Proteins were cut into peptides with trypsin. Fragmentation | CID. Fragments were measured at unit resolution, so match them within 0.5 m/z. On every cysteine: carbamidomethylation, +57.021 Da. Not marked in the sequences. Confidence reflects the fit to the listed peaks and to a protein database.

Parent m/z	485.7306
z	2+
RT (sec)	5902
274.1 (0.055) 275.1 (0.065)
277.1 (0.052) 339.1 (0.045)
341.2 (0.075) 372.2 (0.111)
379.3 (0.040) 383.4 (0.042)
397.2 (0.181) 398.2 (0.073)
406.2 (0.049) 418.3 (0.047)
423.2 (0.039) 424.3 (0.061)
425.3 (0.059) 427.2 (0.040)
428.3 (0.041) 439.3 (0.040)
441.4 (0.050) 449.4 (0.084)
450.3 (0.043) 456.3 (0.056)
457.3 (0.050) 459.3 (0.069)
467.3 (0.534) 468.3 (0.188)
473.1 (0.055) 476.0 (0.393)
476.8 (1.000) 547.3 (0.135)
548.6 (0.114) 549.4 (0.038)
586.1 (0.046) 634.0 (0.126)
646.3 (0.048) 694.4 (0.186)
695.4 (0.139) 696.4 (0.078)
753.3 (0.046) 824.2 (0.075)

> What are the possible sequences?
{"(fo)-FTFEEAAK": "85%"}

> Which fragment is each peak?
m/z 277.1: b2
m/z 406.2: b3-18
m/z 418.3: y4
m/z 424.3: b3
m/z 476.8: prec-18^2+
m/z 547.3: y5
m/z 694.4: y6
m/z 753.3: b6

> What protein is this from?
Versican core protein (VCAN, P13611), residues 261 to 268.

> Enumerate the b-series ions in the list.
b2, b3 and b6.

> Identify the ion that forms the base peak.
The peak at m/z 476.8 comes from prec-18^2+, that is, the whole peptide after loss of water.